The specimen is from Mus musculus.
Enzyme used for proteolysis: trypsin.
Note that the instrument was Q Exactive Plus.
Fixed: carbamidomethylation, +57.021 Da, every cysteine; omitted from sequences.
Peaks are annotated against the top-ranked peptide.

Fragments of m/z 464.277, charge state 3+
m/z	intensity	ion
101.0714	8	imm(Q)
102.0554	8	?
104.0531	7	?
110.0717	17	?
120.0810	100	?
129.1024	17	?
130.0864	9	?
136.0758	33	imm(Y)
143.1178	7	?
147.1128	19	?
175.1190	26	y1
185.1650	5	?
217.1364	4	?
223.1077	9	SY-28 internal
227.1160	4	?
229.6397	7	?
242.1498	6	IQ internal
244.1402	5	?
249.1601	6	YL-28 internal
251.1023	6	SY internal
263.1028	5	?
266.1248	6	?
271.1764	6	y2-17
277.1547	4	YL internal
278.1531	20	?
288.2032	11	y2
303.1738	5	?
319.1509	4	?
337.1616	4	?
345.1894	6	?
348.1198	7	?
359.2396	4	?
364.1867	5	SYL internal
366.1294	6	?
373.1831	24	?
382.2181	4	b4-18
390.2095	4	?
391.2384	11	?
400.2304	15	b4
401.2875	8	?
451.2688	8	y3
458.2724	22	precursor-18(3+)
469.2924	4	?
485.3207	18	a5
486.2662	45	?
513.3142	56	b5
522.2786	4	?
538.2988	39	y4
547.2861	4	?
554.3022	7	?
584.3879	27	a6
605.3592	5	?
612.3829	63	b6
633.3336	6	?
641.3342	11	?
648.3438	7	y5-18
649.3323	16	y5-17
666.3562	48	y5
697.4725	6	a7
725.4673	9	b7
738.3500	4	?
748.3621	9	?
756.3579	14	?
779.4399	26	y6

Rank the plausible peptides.
- RAATIVIQSYLR, 0.99

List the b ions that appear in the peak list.
b4, b5, b6 and b7.